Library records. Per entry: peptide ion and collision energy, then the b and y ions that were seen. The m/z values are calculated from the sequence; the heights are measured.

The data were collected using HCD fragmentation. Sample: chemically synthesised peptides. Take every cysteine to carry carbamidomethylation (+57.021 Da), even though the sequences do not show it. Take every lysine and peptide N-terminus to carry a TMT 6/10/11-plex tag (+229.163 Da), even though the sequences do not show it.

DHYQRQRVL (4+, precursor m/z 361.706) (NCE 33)
132.102 6 y1
231.170 2 y2
241.632 21 b2^2+
323.163 2 b3^2+
336.219 6 y5^2+
345.197 98 b1
367.209 13 y8^3+
387.193 3 b4^2+
387.271 4 y3
400.248 38 y6^2+
405.218 6 b7^3+
438.241 2 b8^3+
465.243 4 b5^2+
481.780 100 y7^2+
515.330 9 y4
529.272 2 b6^2+
550.310 6 y8^2+
645.319 3 b3

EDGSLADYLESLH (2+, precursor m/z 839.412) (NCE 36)
156.077 100 y1
269.161 14 y2
356.193 11 y3
359.213 7 b1
474.240 18 b2
485.235 5 y4
531.261 3 b3
598.320 2 y5
618.293 15 b4
731.377 17 b5
761.383 2 y6
802.414 14 b6
917.441 75 b7
1080.505 29 b8
1193.589 10 b9
1322.631 10 b10
1409.663 6 b11
1522.747 1 b12

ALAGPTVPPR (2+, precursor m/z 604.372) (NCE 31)
175.119 34 y1
272.172 6 y2
301.207 44 b1
369.224 49 y3
414.291 41 b2
468.293 4 y4
485.328 39 b3
542.350 26 b4
666.393 20 y6
723.415 50 y7
740.450 59 b6
794.452 62 y8
839.519 100 b7
907.536 65 y9
936.572 5 b8

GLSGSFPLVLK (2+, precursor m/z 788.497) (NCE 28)
287.192 7 b1
376.276 100 y1
400.276 44 b2
487.308 20 b3
489.360 58 y2
544.329 8 b4
588.428 15 y3
631.361 25 b5
778.430 80 b6
798.565 89 y5
945.633 15 y6
988.567 15 b8
1087.635 32 b9
1089.687 9 y8
1176.719 18 y9
1200.719 23 b10

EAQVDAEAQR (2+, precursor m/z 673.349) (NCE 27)
175.119 18 y1
303.178 2 y2
359.213 20 b1
374.215 29 y3
430.250 8 b2
558.308 11 b3
574.294 100 y5
657.377 10 b4
689.321 10 y6
772.404 92 b5
788.390 8 y7
843.441 10 b6
916.448 8 y8
972.484 36 b7
987.485 20 y9
1043.521 11 b8
1171.579 16 b9

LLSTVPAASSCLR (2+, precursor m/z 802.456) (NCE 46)
175.119 67 y1
288.203 12 y2
343.254 100 b1
431.216 14 y8^2+
448.234 6 y3
456.338 44 b2
535.266 7 y4
543.370 50 b3
622.298 5 y5
644.418 46 b4
693.335 5 y6
743.486 28 b5
764.372 4 y7
861.425 24 y8
911.576 3 b7
960.493 6 y9
1061.541 4 y10
1148.573 6 y11
1261.657 5 y12
1429.792 2 b12

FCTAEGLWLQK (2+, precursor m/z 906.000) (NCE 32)
376.276 100 y1
377.239 56 b1
487.305 9 y6^2+
504.334 68 y2
537.269 29 b2
617.418 48 y3
638.317 23 b3
709.354 24 b4
803.498 36 y4
838.397 33 b5
895.418 28 b6
916.582 6 y5
973.603 25 y6
1008.502 33 b7
1102.646 10 y7
1173.683 10 y8
1194.582 16 b8
1274.731 6 y9
1307.666 10 b9
1434.761 6 y10
1435.724 12 b10

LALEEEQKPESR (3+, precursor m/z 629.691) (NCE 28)
175.119 8 y1
262.151 66 y2
343.254 13 b1
414.291 6 b2
487.285 28 y6^2+
488.246 14 y4
527.375 7 b3
551.806 29 y7^2+
616.328 34 y8^2+
656.418 20 b4
680.849 7 y9^2+
700.414 51 b8^2+
737.391 4 y10^2+
772.910 22 y11^2+
785.461 16 b5
813.461 100 b10^2+
856.977 11 b11^2+
914.503 10 b6

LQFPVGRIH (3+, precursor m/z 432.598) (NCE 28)
156.077 53 y1
269.161 4 y2
339.706 29 y6^2+
343.254 18 b1
413.240 3 y7^2+
471.313 100 b2
482.283 49 y4
581.352 46 y5
618.381 69 b3
678.405 85 y6
825.473 3 y7

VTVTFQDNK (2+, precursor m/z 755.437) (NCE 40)
329.239 89 b1
376.276 55 y1
430.286 91 b2
490.319 100 y2
529.355 41 b3
605.346 29 y3
630.402 42 b4
733.404 28 y4
777.471 12 b5
880.473 13 y5
905.529 9 b6
981.520 21 y6
1020.556 16 b7
1080.589 7 y7
1181.636 11 y8

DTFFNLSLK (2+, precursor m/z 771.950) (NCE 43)
345.197 100 b1
376.276 84 y1
446.245 73 b2
489.360 31 y2
576.392 46 y3
593.313 60 b3
689.476 17 y4
740.382 33 b4
803.519 12 y5
854.425 51 b5
950.587 8 y6
967.509 15 b6
1054.541 7 b7
1097.656 2 y7
1198.703 3 y8

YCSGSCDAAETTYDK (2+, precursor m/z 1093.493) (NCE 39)
376.276 100 y1
393.234 37 b1
491.303 23 y2
553.264 24 b2
640.296 12 b3
654.366 17 y3
697.318 13 b4
755.414 12 y4
784.350 9 b5
856.461 17 y5
944.380 7 b6
985.504 12 y6
1056.541 10 y7
1059.407 59 b7
1127.578 22 y8
1130.444 15 b8
1201.482 18 b9
1242.605 5 y9
1330.524 15 b10
1431.572 3 b11
1546.689 3 y12
1793.752 5 y14

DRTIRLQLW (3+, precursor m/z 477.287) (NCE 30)
205.097 100 y1
251.153 50 b2^2+
301.677 8 b3^2+
318.181 29 y2
345.197 38 b1
436.269 21 b5^2+
492.811 54 b6^2+
543.333 67 y8^2+
556.841 42 b7^2+
613.383 38 b8^2+
828.509 8 y6
929.557 21 y7

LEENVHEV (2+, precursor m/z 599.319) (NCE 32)
247.129 2 y2
343.254 4 b1
384.188 30 y3
472.297 6 b2
476.258 73 b6^2+
483.256 2 y4
540.780 60 b7^2+
597.299 1 y5
601.339 9 b3
715.382 54 b4
814.451 100 b5
951.510 4 b6